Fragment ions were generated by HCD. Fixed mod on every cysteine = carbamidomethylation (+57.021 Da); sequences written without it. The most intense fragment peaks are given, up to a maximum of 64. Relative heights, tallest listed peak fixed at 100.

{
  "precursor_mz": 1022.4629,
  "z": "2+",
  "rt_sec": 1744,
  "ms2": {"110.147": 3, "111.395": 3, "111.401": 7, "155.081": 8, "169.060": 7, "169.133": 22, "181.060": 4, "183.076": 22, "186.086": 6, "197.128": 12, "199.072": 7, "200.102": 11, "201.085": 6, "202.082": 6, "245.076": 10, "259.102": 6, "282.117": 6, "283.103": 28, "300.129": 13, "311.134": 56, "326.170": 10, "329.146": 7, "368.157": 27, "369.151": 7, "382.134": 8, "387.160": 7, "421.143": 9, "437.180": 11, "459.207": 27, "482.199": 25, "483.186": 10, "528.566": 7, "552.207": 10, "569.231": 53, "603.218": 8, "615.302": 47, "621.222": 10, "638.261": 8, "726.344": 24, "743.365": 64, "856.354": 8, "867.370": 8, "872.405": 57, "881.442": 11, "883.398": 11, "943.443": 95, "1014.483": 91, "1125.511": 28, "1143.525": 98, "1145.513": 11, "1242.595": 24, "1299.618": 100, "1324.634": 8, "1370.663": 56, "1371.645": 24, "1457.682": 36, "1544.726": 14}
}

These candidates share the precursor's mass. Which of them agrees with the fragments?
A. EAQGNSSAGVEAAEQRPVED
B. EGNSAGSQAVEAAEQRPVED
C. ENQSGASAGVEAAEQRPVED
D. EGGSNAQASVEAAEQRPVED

A = EAQGNSSAGVEAAEQRPVED. Matches (b and y ions) = 14 for A, 8 for B, 11 for C and 8 for D.

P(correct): 0.99
Peak labels:
1299.618,y12
1143.525,y10
943.443,y8
1014.483,y9
743.365,y6
872.405,y7
311.134,b3-H2O
1370.663,y13
569.231,b6-H2O
615.302,y5
1457.682,y14
1125.511,y10-H2O
459.207,y4
368.157,b4-H2O
482.199,b5-H2O
1242.595,y11
726.344,y6-NH3
183.076,b2-H2O
169.133,internal-PV-CO
1544.726,y15
300.129,internal-QGN
197.128,internal-PV
200.102,internal-AQ
883.398,b10-H2O
245.076,y2-H2O
483.186,b5-NH3
326.170,internal-PVE
329.146,b3
387.160,internal-QGNS
202.082,internal-NS
201.085,b2
259.102,internal-GNS
186.086,internal-QG